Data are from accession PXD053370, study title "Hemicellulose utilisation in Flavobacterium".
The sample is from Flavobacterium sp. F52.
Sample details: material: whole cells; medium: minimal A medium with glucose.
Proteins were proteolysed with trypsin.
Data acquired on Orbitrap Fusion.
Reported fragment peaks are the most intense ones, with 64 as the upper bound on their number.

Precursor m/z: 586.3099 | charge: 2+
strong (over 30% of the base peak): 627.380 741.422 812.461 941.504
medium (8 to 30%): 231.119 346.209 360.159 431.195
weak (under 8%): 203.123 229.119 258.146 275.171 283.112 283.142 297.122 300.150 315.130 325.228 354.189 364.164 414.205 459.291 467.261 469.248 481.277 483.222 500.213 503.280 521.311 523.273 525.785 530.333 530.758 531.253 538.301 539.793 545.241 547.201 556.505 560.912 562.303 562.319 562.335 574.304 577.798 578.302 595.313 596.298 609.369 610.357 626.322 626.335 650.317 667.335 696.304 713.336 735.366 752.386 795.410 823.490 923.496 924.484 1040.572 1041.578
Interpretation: MVEANPALAQK
Match confidence: 99%
Formula: C50H86N14O16S | Precursor mass error: -1.2 ppm | Matched intensity: 79% | Cleavages seen: 9 of 10 | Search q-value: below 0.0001 | Measured neutral mass: 1170.605 Da | Stretches of unproven order: Q10-K11
Identified fragments: 203.123: a2 | 229.119: VE internal | 231.119: b2 | 258.146: y2-NH3 | 275.171: y2 | 283.142: ANP internal | 297.122: EAN-H2O internal | 315.130: EAN internal | 346.209: y3 | 360.159: b3 | 431.195: b4 | 459.291: y4 | 481.277: PALAQ internal | 530.333: y5 | 545.241: b5 | 577.798: parent-NH3^2 | 578.302: parent-NH3^2 isotope | 610.357: y6-NH3 | 627.380: y6 | 696.304: b7-NH3 | 713.336: b7 | 741.422: y7 | 812.461: y8 | 923.496: y9-H2O | 924.484: y9-NH3 | 941.504: y9 | 1040.572: y10 | 1041.578: y10 isotope